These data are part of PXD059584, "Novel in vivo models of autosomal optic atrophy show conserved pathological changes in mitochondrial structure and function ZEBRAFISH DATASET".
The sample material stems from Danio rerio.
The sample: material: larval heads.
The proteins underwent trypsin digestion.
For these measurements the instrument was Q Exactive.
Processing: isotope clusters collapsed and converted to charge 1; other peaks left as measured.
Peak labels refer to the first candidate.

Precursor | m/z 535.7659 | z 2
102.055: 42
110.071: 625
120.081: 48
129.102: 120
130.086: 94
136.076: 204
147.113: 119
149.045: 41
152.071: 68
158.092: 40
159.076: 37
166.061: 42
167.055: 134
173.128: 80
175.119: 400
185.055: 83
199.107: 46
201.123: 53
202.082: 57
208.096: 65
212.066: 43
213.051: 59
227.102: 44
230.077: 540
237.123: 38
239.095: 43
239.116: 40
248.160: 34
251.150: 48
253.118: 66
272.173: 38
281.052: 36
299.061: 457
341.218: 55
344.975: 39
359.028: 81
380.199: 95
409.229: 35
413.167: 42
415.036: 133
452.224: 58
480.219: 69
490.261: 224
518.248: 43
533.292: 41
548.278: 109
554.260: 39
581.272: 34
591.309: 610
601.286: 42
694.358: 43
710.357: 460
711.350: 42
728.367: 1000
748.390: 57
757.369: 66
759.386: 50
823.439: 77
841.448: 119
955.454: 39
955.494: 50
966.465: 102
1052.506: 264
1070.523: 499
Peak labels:
175.119 → y1
490.261 → y4
591.309 → y5
728.367 → y6
841.448 → y7
955.494 → y8
230.077 → b2
480.219 → b4
581.272 → b5
158.092 → y1-NH3
237.123 → y4-NH3++
710.357 → y6-H2O
823.439 → y7-H2O
212.066 → b2-H2O
213.051 → b2-NH3
202.082 → a2
452.224 → a4
1070.523 → p
173.128 → int. SI-CO
201.123 → int. SI
251.150 → int. IH
110.071 → H immonium
Peptide matches:
  DNIHTSIDR - confident, 99%
Formula: C43H71N15O17; Error: +1.9 ppm; Intensity explained: 61%; Bonds covered: 6 of 8; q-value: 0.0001; Organism: Danio rerio